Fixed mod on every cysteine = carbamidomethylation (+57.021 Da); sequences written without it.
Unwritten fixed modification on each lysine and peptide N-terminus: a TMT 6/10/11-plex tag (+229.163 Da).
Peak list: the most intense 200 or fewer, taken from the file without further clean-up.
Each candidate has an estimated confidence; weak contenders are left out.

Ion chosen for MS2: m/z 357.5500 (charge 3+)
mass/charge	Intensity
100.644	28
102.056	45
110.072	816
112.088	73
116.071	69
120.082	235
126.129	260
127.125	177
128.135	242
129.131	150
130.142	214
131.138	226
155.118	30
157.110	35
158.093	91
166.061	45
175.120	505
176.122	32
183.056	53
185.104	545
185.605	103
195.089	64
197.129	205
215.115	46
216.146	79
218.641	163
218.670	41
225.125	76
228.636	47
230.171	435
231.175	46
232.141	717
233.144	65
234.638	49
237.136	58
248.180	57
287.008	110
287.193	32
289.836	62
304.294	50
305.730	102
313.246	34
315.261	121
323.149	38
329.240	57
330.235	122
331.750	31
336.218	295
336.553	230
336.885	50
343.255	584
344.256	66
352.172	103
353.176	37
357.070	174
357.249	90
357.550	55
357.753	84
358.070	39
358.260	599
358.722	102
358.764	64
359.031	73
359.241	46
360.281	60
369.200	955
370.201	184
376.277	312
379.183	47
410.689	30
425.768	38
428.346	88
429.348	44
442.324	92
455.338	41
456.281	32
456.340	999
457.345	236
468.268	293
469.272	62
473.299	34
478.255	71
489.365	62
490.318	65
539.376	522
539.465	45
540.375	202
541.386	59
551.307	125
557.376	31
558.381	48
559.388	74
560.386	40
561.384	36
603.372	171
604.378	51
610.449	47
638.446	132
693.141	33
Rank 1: LLM[Oxidation]VHGR (98%)
Modified residues: oxidation on M3 | Molecular formula: C44[13C]4H84N13[15N]O11S | Calculated mass: 1069.6269 Da | Mass error: +1.2 ppm | Cleavages seen: 6 of 6 | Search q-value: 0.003
Fragment assignments: 110.07 -> H immonium; 112.09 -> R-NH3 immonium; 126.13 -> reporter; 127.13 -> reporter; 128.14 -> reporter; 129.13 -> reporter; 130.14 -> reporter; 131.14 -> reporter; 157.11 -> y(1)-H2O+; 158.09 -> y(1)-NH3+; 175.12 -> y(1)+; 176.12 -> y(1)+ isotope; 185.10 -> y(3)++; 185.61 -> y(3)++ isotope; 195.09 -> internal-HG; 215.12 -> y(2)-NH3+; 230.17 -> intact tag; 231.18 -> intact tag isotope; 232.14 -> y(2)+; 233.14 -> y(2)+ isotope; 234.64 -> y(4)++; 237.14 -> internal-VH; 315.26 -> a(1)+; 336.22 -> prec-CH4SO+++; 336.55 -> prec-CH4SO+++ isotope; 336.89 -> prec-CH4SO+++ 2nd isotope; 343.26 -> b(1)+; 344.26 -> b(1)+ isotope; 352.17 -> y(3)-NH3+; 353.18 -> y(3)-NH3+ isotope; 357.55 -> prec+++; 369.20 -> y(3)+; 370.20 -> y(3)+ isotope; 428.35 -> a(2)+; 429.35 -> a(2)+ isotope; 456.34 -> b(2)+; 457.35 -> b(2)+ isotope; 468.27 -> y(4)+; 469.27 -> y(4)+ isotope; 539.38 -> b(3)-CH4SO+; 540.38 -> b(3)-CH4SO+ isotope; 551.31 -> y(5)-CH4SO+; 603.37 -> b(3)+; 604.38 -> b(3)+ isotope; 638.45 -> b(4)-CH4SO+

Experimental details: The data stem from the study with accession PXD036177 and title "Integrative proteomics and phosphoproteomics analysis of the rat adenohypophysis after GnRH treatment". Taxonomy: Rattus norvegicus. Experimental condition: material: adenohypophysis; multiplexed conditions: negative control and GnRH (gonadorelin) treated. The protease here was trypsin. Fragmentation by HCD; spectra measured on Q Exactive HF.